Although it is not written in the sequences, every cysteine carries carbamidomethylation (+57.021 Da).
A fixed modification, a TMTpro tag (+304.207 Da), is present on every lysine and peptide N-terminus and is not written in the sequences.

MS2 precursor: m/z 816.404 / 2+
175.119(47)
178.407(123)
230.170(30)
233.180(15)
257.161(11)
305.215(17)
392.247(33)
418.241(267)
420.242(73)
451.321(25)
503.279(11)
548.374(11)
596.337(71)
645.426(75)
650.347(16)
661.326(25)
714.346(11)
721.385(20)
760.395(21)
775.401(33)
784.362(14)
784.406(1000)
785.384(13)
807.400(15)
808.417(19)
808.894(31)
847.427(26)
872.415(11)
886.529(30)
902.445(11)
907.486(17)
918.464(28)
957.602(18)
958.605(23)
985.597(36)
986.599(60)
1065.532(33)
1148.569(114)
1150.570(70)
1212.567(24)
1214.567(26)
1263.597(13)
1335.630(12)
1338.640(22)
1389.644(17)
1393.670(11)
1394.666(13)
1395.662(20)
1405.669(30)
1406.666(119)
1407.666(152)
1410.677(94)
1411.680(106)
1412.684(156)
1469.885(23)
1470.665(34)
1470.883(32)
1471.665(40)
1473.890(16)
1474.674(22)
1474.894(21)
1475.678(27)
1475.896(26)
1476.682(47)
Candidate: DM(ox)FASVGADGSVR
Confidence: near certain
Monoisotopic mass: 1630.7946 Da | Share of listed intensity explained: 54% | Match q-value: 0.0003 | Organism: Homo sapiens | Precursor neutral mass: 1630.793 Da | Order not fixed by the main ion series: G7-D9, G10-V12
Explained peaks: {"y(1)": 175.12, "y(2)-NH3": 257.16, "whole tag": 305.22, "a(1)": 392.25, "y(4)": 418.24, "b(1)": 420.24, "b(2)-CH4SO": 503.28, "b(3)-CH4SO": 650.35, "y(7)": 661.33, "b(3)": 714.35, "b(4)-CH4SO": 721.39, "y(8)": 760.40, "parent-CH4SO^2+": 784.41, "b(4)": 785.38, "parent-H2O^2+": 807.40, "b(5)-CH4SO": 808.42, "y(9)": 847.43, "b(5)": 872.42, "b(6)-CH4SO": 907.49, "y(10)": 918.46, "y(11)": 1065.53, "y(12)-CH4SO": 1148.57, "b(9)-CH4SO": 1150.57, "y(12)": 1212.57, "b(9)": 1214.57}

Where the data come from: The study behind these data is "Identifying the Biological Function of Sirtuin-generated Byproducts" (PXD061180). Organism(s): Homo sapiens. Conditions of this sample: strain: HCT116; material: cell lysate; extract: soluble fraction after 48-58 °C heat gradient; multiplexed treatments: water control, O-acetyl-ADP-ribose, ADP-ribose, nicotinamide, NAD, AMP (1 mM each). Digestion: trypsin. Mass spectrometer: Orbitrap Fusion Lumos. Fragmentation method: HCD.